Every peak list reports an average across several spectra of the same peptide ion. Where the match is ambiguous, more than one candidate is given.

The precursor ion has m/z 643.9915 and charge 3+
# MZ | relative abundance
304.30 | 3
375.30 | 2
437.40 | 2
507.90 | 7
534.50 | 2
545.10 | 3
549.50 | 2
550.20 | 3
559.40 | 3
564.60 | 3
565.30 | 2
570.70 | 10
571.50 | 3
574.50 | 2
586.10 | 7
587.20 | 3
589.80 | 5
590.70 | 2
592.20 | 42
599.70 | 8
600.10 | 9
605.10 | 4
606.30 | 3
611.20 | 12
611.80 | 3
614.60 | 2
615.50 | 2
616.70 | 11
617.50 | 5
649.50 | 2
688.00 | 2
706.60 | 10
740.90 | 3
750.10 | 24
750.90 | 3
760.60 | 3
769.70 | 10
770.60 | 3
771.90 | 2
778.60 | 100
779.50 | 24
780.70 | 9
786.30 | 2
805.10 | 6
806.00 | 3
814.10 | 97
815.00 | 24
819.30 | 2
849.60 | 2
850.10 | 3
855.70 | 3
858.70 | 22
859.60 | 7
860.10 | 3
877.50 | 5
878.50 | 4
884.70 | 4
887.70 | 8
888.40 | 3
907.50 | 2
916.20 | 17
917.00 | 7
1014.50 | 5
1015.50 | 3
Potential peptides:
  VGM(ox)AGSNVALHVNNLFDR (firm)
Formula: C82H132N26O26S
Theoretical neutral mass: 1928.9527 Da
Bonds covered: 11 of 17
Matched peaks:
304.30,b_3
375.30,b_4
550.20,y_4
592.20,y_16+++
600.10,y_10++
611.20,y_17+++
649.50,y_11++
706.60,y_12++
750.10,y_13++
769.70,y_14-H2O++
778.60,y_14++ or y_6
814.10,y_15++
877.50,y_7
887.70,y_16++
916.20,y_17++
1014.50,y_8
1015.50,y_8 isotope

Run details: Taxon: Escherichia coli. For these spectra the fragmentation method was CID. Fragment m/z values are accurate only to about 0.5.